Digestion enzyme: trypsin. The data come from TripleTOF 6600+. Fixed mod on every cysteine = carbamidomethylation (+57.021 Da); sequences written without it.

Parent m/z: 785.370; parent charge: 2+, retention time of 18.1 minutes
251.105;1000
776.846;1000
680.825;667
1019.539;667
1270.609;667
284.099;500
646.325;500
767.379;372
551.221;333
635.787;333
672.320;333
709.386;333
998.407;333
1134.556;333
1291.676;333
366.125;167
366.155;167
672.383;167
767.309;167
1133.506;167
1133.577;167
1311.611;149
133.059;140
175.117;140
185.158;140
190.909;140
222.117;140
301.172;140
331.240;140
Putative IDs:
  DYSANFYHSAGPLK	fairly high, 90%
Modified residues: none | Molecular formula: C72H100N18O22 | Calculated monoisotopic mass: 1568.7260 Da | Cleavages seen: 6 of 13 | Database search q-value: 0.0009 | Residues the ladder does not order: D1-Y2, F6-Y7, S9-K14
Peak identities: 251.11 -> a2; 366.13 -> b3; 551.22 -> b5; 646.33 -> y12++; 709.39 -> y7; 776.85 -> parent-NH3++; 998.41 -> b8; 1019.54 -> y9; 1133.58 -> y10